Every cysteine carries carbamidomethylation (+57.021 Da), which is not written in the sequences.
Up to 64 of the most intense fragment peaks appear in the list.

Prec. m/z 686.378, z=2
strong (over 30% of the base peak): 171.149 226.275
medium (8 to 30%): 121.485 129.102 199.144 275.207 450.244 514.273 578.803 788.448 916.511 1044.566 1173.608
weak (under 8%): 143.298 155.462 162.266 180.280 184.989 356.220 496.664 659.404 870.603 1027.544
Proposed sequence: VVEQQEGEVVKK
Confidence: 99%
Lower-ranked matches: -
PTMs: none; Calculated monoisotopic mass: 1370.7405 Da; Share of listed intensity explained: 50%; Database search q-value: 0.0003; Organism: Chlamydomonas reinhardtii; Residues the ladder does not order: G7-V10
Assignments:
* 275.207 = y2
* 659.404 = y6
* 788.448 = y7
* 916.511 = y8
* 1044.566 = y9
* 1173.608 = y10
* 199.144 = b2
* 129.102 = y1-H2O
* 450.244 = y8-NH3++
* 1027.544 = y9-NH3
* 514.273 = y9-NH3++
* 171.149 = a2

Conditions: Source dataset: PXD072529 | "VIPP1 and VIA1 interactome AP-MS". Species in the dataset: Synechocystis sp. PCC 6803 and Chlamydomonas reinhardtii. Recorded for this sample: extract: co-immunoprecipitation eluate, in-gel trypsin digest. Enzymatic digestion was performed using trypsin. Fragmentation by HCD.